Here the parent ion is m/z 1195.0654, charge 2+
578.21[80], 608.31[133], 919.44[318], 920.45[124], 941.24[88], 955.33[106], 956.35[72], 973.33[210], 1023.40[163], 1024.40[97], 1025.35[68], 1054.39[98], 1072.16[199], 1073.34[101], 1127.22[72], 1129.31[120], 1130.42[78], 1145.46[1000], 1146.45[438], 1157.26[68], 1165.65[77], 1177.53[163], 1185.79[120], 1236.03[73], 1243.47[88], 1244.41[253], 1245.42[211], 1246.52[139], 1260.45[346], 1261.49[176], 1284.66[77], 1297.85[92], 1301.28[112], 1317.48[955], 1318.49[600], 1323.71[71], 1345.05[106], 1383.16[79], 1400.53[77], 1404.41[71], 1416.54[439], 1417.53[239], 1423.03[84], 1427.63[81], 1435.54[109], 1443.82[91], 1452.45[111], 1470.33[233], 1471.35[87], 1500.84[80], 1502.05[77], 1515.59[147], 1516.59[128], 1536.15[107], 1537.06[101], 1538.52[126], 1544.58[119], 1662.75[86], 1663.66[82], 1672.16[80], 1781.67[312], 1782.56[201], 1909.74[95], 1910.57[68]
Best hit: VC[+45.9877]DISYFVVGDPEPTIQWFK, 0.90
Molecular formula: C112H161N23O31S2
Calculated monoisotopic mass: 2388.1170 Da
Intensity explained: 68%
Bonds covered: 9 of 19
Species: Bemisia tabaci
Peak annotations: {"608.31": "y(4)", "919.44": "y(7)", "920.45": "y(7) isotope", "955.33": "b(8)-H2O", "956.35": "b(8)-H2O isotope", "973.33": "b(8)", "1054.39": "b(9)-H2O", "1129.31": "b(10)", "1130.42": "b(10) isotope", "1145.46": "y(9)", "1146.45": "y(9) isotope", "1185.79": "p-H2O++", "1243.47": "y(10)-NH3", "1244.41": "b(11)", "1245.42": "b(11) isotope", "1260.45": "y(10)", "1261.49": "y(10) isotope", "1317.48": "y(11)", "1318.49": "y(11) isotope", "1416.54": "y(12)", "1417.53": "y(12) isotope", "1452.45": "b(13)-H2O", "1515.59": "y(13)", "1516.59": "y(13) isotope", "1662.75": "y(14)", "1663.66": "y(14) isotope", "1781.67": "b(16)", "1782.56": "b(16) isotope", "1909.74": "b(17)", "1910.57": "b(17) isotope"}

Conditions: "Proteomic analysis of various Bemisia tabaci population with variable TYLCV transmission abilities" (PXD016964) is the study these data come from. The biological source of the sample is Bemisia tabaci. The digest was prepared with trypsin. Mass spectrometer: LTQ Orbitrap Velos. Fragment masses are of low resolution, good to about 0.5 m/z.